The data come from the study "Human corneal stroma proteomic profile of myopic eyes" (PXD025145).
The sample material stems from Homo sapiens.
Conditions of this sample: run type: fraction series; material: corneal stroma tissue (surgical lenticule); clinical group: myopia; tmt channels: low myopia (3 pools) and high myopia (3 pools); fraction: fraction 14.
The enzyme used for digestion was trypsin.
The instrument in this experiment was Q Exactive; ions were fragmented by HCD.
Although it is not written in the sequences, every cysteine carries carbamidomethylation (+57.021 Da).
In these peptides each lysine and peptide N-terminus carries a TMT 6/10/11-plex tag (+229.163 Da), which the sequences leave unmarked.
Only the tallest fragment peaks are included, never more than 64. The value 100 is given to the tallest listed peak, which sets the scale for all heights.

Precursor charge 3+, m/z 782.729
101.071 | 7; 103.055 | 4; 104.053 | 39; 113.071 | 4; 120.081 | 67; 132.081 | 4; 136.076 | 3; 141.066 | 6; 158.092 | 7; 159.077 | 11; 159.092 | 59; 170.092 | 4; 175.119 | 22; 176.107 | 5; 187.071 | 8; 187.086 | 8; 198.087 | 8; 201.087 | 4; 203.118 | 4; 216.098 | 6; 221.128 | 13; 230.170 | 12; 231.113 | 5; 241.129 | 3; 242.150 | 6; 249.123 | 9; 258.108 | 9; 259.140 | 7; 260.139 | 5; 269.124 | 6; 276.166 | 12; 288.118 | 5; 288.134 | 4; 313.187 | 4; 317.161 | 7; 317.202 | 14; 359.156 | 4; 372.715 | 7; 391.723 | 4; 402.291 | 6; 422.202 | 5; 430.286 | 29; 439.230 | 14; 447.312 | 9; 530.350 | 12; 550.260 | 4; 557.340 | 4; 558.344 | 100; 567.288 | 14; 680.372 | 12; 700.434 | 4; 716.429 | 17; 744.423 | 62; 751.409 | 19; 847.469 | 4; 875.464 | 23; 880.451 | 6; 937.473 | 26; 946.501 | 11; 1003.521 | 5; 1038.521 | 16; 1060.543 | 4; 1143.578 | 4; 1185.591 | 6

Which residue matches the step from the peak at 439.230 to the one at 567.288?
The step is 128.058; glutamine (Q) has residue mass 128.059 and matches it.

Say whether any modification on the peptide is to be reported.
Negative.

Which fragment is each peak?
175.119 y1; 276.166 y2; 439.230 y3; 567.288 y4; 680.372 y5; 751.409 y6; 880.451 y7; 937.473 y8; 1038.521 y9; 1185.591 y10; 317.202 b1; 430.286 b2; 558.344 b3; 744.423 b4; 875.464 b5; 946.501 b6; 1003.521 b7; 1060.543 b8; 158.092 y1-NH3; 259.140 y2-NH3; 422.202 y3-NH3; 550.260 y4-NH3; 1143.578 b9-H2O; 402.291 a2; 530.350 a3; 716.429 a4; 847.469 a5; 141.066 int(GT-H2O); 159.077 int(GT); 187.071 int(GE); 198.087 int(GGT-H2O); 201.087 int(EA); 216.098 int(GGT); 221.128 int(TF-CO); 231.113 int(TF-H2O); 242.150 int(LQ); 249.123 int(TF); 258.108 int(GEA); 288.118 int(TGE); 313.187 int(ALQ); 359.156 int(TGEA); 101.071 imm. Q; 104.053 imm. M; 120.081 imm. F; 136.076 imm. Y; 159.092 imm. W; 230.170 cleaved tag

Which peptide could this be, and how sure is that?
SLQWMAGGTFTGEALQYTR 99%

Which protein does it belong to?
Collagen alpha-1(VI) chain (COL6A1, P12109), residues 693 to 711.

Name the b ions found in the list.
b1, b2, b3, b4, b5, b6, b7 and b8.

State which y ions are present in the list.
y1, y2, y3, y4, y5, y6, y7, y8, y9 and y10.

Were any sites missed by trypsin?
There are none.